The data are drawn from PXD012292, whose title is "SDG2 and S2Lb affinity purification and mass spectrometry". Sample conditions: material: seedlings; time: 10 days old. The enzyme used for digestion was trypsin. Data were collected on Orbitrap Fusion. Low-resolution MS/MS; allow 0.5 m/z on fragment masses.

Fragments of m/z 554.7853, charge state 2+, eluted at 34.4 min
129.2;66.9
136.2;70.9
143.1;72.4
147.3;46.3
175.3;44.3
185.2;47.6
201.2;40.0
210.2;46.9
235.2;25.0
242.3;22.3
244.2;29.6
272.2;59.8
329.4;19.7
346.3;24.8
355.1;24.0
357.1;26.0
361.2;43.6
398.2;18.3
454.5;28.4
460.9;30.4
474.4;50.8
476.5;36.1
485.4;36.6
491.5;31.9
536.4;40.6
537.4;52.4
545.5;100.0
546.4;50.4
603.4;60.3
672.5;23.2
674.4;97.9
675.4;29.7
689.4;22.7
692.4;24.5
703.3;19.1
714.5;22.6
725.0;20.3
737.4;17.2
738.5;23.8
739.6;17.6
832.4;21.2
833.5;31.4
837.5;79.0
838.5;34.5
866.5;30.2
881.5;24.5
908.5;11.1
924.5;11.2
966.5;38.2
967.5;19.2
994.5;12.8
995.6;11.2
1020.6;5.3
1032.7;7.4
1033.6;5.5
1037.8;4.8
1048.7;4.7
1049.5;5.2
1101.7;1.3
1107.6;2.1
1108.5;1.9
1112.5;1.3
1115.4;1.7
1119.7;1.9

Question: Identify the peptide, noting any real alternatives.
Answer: AAEYAEISVR
Estimated confidence: near certain
Alternative assignments: none found

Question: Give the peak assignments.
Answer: imm. Y at 136.2 | b2 at 143.1 | y1 at 175.3 | a3 at 244.2 | b3 at 272.2 | y3 at 361.2 | y4 at 474.4 | precursor-H2O^2+ at 545.5 | y5 at 603.4 | y6 at 674.4 | y6 isotope at 675.4 | y7 at 837.5 | y7 isotope at 838.5 | y8 at 966.5 | y8 isotope at 967.5 | y9-NH3 at 1020.6 | y9 at 1037.8

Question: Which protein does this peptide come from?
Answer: DnaJ protein ERDJ2B (ERDJ2B, F4JIN3), residues 252 to 261; it is shared, with other genes numbering 1.

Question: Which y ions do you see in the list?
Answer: y1, y3, y4, y5, y6, y7, y8 and y9.

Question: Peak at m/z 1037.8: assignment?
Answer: The peak at m/z 1037.8 is the ion y9, which here means the last 9 residues (AEYAEISVR), charge 1+.